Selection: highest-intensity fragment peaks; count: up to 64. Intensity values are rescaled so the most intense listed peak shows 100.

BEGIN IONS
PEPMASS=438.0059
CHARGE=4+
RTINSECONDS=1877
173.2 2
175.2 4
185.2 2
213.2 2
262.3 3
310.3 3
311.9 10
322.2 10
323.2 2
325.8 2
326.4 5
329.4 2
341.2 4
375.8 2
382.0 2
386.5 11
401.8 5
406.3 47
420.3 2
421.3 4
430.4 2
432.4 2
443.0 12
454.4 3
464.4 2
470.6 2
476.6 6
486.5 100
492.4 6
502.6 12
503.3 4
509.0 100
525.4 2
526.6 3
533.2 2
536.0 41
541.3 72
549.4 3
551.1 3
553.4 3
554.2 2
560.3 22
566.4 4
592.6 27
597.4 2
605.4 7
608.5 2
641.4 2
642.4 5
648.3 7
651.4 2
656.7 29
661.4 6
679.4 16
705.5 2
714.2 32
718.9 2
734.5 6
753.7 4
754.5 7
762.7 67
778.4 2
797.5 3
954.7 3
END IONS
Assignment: AGPPDKLVSLIRPTER
Estimated confidence: very strong
Modifications: none
Chemical formula: C77H133N23O23
Monoisotopic mass: 1747.9945 Da
Mass error: +0.0 ppm
Share of listed intensity explained: 72%
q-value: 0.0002
Precursor neutral mass: 1747.994 Da
Annotation:
y1	175.2
y6^2+	386.5
y7^2+	443.0
y8^2+	486.5
y13^3+	509.0
y9^2+	536.0
y14^3+	541.3
y15^3+	560.3
b6	566.4
y10^2+	592.6
y5-NH3	641.4
y11^2+	656.7
b7-H2O	661.4
b7	679.4
y12^2+	714.2
y13^2+	762.7
b8	778.4

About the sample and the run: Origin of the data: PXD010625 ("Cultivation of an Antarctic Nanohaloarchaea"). Experimental condition: run type: fraction series; organism: Candidatus Nanohaloarchaeum antarcticus with Halorubrum lacusprofundi (enrichment co-culture); material: cells (whole cell protein extract); extract: SDS-PAGE gel slice, in-gel trypsin digest; fraction: gel slice 52-95 kDa. Enzyme used for proteolysis: trypsin. Measurements were performed with Orbitrap Fusion Lumos as the instrument. The fragment scans are low resolution (about ±0.5 m/z).